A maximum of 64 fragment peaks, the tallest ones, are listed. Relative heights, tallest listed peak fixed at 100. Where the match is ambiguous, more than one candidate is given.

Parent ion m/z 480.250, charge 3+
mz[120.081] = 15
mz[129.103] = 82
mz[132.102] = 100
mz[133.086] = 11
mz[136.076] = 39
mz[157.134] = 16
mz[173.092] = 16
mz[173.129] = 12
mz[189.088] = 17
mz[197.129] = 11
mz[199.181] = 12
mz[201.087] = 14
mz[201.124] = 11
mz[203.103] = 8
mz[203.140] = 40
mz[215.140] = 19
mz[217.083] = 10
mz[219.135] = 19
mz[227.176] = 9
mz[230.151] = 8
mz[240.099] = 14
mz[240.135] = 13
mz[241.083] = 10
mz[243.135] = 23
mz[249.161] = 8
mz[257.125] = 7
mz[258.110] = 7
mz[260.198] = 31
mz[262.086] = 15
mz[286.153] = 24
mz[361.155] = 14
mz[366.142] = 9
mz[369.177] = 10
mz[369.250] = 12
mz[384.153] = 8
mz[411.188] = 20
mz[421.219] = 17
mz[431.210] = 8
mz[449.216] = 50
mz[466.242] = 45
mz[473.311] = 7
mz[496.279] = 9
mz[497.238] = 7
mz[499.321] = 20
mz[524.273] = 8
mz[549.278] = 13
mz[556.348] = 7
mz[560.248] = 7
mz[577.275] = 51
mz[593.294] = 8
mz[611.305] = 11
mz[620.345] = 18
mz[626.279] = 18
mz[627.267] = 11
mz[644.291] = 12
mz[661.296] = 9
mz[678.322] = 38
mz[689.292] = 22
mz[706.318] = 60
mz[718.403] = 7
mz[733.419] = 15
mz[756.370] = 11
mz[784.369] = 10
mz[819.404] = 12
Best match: REYQELM[+15.9949]NVKL - 99%
Mods: oxidation on M7; Chemical formula: C62H103N17O20S; Calculated monoisotopic mass: 1437.7286 Da; Share of listed intensity explained: 42%; Backbone bonds with an ion: 8 of 10; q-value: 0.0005; From protein: Keratin, type II cytoskeletal 8 (KRT8, P05787); Location: 372-382; Taxon: Homo sapiens
Assignments:
mz[120.081] = 15 <n/a>
mz[129.103] = 82 <n/a>
mz[132.102] = 100 <y_1>
mz[133.086] = 11 <n/a>
mz[136.076] = 39 <Y immonium>
mz[157.134] = 16 <n/a>
mz[173.092] = 16 <n/a>
mz[173.129] = 12 <n/a>
mz[189.088] = 17 <n/a>
mz[197.129] = 11 <n/a>
mz[199.181] = 12 <n/a>
mz[201.087] = 14 <n/a>
mz[201.124] = 11 <n/a>
mz[203.103] = 8 <n/a>
mz[203.140] = 40 <n/a>
mz[215.140] = 19 <n/a>
mz[217.083] = 10 <n/a>
mz[219.135] = 19 <n/a>
mz[227.176] = 9 <n/a>
mz[230.151] = 8 <n/a>
mz[240.099] = 14 <n/a>
mz[240.135] = 13 <n/a>
mz[241.083] = 10 <n/a>
mz[243.135] = 23 <n/a>
mz[249.161] = 8 <n/a>
mz[257.125] = 7 <n/a>
mz[258.110] = 7 <n/a>
mz[260.198] = 31 <y_2>
mz[262.086] = 15 <n/a>
mz[286.153] = 24 <b_2>
mz[361.155] = 14 <int M[+15.9949]NV>
mz[366.142] = 9 <n/a>
mz[369.177] = 10 <n/a>
mz[369.250] = 12 <n/a>
mz[384.153] = 8 <n/a>
mz[411.188] = 20 <n/a>
mz[421.219] = 17 <a_3>
mz[431.210] = 8 <n/a>
mz[449.216] = 50 <b_3>
mz[466.242] = 45 <n/a>
mz[473.311] = 7 <y_4>
mz[496.279] = 9 <n/a>
mz[497.238] = 7 <n/a>
mz[499.321] = 20 <n/a>
mz[524.273] = 8 <n/a>
mz[549.278] = 13 <a_4>
mz[556.348] = 7 <y_5-CH4SO>
mz[560.248] = 7 <b_4-NH3>
mz[577.275] = 51 <b_4>
mz[593.294] = 8 <n/a>
mz[611.305] = 11 <n/a>
mz[620.345] = 18 <y_5>
mz[626.279] = 18 <n/a>
mz[627.267] = 11 <n/a>
mz[644.291] = 12 <n/a>
mz[661.296] = 9 <n/a>
mz[678.322] = 38 <a_5>
mz[689.292] = 22 <b_5-NH3>
mz[706.318] = 60 <b_5>
mz[718.403] = 7 <n/a>
mz[733.419] = 15 <n/a>
mz[756.370] = 11 <n/a>
mz[784.369] = 10 <n/a>
mz[819.404] = 12 <b_6>

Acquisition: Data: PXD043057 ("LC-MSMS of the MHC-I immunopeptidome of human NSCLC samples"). Organism of origin: Homo sapiens. Recorded for this sample: material: lung tumor tissue; clinical group: non-small cell lung carcinoma; extract: MHC class I immunoprecipitation (W6/32), eluted peptides. Note that the peptides were measured with no protease digestion. Run on orbitrap.